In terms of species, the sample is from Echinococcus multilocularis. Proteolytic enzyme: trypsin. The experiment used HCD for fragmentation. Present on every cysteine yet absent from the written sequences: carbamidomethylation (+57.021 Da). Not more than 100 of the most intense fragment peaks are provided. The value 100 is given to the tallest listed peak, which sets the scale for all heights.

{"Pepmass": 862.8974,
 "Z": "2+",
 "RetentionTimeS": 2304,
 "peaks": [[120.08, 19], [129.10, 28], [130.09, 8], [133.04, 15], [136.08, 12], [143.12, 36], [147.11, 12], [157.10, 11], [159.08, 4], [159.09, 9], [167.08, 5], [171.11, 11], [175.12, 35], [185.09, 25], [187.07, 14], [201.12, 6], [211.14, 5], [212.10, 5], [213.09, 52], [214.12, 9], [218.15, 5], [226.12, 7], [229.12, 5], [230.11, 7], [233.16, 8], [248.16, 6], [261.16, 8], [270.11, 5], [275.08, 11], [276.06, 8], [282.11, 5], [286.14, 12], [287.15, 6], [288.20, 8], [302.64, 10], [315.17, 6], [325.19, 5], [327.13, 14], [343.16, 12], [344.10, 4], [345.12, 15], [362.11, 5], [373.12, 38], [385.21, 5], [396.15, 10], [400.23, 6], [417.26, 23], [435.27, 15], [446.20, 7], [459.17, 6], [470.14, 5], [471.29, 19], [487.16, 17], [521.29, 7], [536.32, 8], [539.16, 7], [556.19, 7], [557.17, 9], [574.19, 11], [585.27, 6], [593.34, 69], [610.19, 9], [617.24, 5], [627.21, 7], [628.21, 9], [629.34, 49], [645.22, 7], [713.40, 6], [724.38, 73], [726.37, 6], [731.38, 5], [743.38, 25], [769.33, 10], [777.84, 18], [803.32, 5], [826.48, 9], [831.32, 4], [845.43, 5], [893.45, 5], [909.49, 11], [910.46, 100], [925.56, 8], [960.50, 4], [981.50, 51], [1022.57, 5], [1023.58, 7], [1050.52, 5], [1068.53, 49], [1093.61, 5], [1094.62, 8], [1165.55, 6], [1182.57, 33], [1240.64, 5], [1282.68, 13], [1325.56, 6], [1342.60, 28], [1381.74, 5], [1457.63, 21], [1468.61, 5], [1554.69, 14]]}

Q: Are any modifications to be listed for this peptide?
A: No reportable modification.

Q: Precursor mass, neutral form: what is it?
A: 1723.780 Da, i.e. (m/z − 1.00728) × 2.

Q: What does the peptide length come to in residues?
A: 15 residues.

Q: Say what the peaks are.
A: y1 175.12; y2 288.20; y3 435.27; y4 536.32; y5 593.34; y6 724.38; y7 910.46; y8 981.50; y9 1068.53; y10 1182.57; y11 1342.60; y12 1457.63; y13 1554.69; y13 2+ 777.84; b2 171.11; y3-H2O 417.26; y9-H2O 1050.52; y10-NH3 1165.55; y13-NH3 2+ 769.33; a2 143.12; int SA 159.08; int PD-CO 185.09; int PD 213.09; int FI-CO 233.16; int FI 261.16; int CN 275.08; int DC 276.06; int CNS-H2O 344.10; int CNS 362.11; int PDC 373.12; int PDCN 487.16; int PDCNS 574.19; imm F 120.08; imm C(cam) 133.04; imm W 159.09

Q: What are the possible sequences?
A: AVPDCNSAWMGTFIR
Est. probability: 0.99

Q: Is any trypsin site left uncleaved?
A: Count: 0.